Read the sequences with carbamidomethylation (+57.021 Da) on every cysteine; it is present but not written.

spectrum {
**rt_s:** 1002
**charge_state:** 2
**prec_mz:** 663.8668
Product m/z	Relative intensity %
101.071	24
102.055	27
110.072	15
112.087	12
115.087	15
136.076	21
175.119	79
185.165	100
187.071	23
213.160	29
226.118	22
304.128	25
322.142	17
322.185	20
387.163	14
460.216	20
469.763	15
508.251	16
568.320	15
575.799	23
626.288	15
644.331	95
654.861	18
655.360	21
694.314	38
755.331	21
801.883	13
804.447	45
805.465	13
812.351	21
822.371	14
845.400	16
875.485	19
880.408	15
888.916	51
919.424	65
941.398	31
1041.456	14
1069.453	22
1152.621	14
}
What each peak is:
  175.119 y1
  568.320 y6
  322.142 b3
  1152.621 b12
  804.447 y8-NH3
  875.485 y9-NH3
  304.128 b3-H2O
  654.861 p-H2O++
  655.360 p-NH3++
  226.118 internal APG
  112.087 imm(R-NH3)
  136.076 imm(Y)
Possible peptides:
1. YSALAPRPAPGAR - 90%
Chemical formula: C59H95N19O16 | Error: -1.0 ppm | Matched intensity: 28% | Bond coverage: 3 of 12 | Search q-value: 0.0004 | Observed mass: 1325.719 Da | Order not fixed by the main ion series: Y1-A3, L4-R7, P8-A12
Likely also present: DDRPAAEGEQPQGEGEFR/3 at m/z 663.30, with y2 322.185, b3 387.163, y4 508.251, b6 626.288, y6 694.314, b7 755.331, b8 812.351, y7 822.371, y8 919.424, b9 941.398, b10 1069.453

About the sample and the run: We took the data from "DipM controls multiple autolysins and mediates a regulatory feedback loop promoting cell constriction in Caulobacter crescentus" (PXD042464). Origin (species): Caulobacter vibrioides. Recorded for this sample: strain: NA1000 derivative; material: cells; extract: anti-FLAG co-immunoprecipitation after formaldehyde crosslinking. The proteins underwent trypsin digestion. Data were collected with HCD fragmentation on Q Exactive Plus.